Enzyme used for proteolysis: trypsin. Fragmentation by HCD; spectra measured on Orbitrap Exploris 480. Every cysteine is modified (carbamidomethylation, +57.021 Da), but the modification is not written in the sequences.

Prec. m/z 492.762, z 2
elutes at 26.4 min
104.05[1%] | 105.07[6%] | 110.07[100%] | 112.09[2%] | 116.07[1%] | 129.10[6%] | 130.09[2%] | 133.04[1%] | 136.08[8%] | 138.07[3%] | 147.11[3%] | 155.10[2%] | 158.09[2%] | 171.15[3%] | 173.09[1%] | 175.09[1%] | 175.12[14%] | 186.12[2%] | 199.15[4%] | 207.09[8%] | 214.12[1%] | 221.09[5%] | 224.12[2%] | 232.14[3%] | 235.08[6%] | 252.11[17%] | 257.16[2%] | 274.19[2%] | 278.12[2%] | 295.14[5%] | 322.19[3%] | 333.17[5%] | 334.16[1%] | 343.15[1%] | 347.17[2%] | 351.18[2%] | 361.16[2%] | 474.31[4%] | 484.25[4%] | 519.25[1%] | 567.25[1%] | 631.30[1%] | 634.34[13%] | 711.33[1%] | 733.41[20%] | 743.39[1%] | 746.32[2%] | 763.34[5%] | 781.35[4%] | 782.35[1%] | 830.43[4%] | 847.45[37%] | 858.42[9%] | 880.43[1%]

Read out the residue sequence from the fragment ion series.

The precursor is at m/z 492.762, its charge is 2+, and its neutral mass is 983.509 Da.

Here is the y series, read from the C-terminus and starting from water plus a proton (19.018):
y1 175.12: +156.10 = R
y2 274.19: +99.07 = V
y4 474.31: +200.12 = a gap that may be L/I + S, or T + V (this step gives no order)
y5 634.34: +160.03 = C(+57.02)
y6 733.41: +99.07 = V
y7 847.45: +114.04 = N
What remains between the final y ion and the whole peptide (MH+)? 137.07 = H

b ions in order from the N-terminus, measured from a proton (1.007):
b2 252.11: +251.10 = a gap that may be H + N (this step gives no order)
b3 351.18: +99.07 = V
b(n) 711.33: +360.15 = a gap of unknown composition
MH+ less water exceeds the last b ion by 255.18, corresponding to a gap that may be R + V (this step gives no order)

These steps get as far as HNVC{200.12}VR, leaving the gaps open.

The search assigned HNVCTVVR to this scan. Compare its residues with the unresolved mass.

200.12 Da is TV, whose residues add up to 200.116.
Peptide mass: 983.497 Da (calculated).

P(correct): 90%
Peak identities: 110.07 is imm. H, 112.09 is imm. R-NH3, 133.04 is imm. C(cam), 158.09 is y1-NH3, 171.15 is int VV-CO, 175.12 is y1, 186.12 is int NV-CO, 199.15 is int VV, 214.12 is int NV, 224.12 is a2, 235.08 is b2-NH3, 252.11 is b2, 257.16 is y2-NH3, 274.19 is y2, 333.17 is b3-H2O, 343.15 is int VCT-H2O, 351.18 is b3, 361.16 is int VCT, 474.31 is y4, 484.25 is p-NH3++, 634.34 is y5, 711.33 is b6, 733.41 is y6, 830.43 is y7-NH3, 847.45 is y7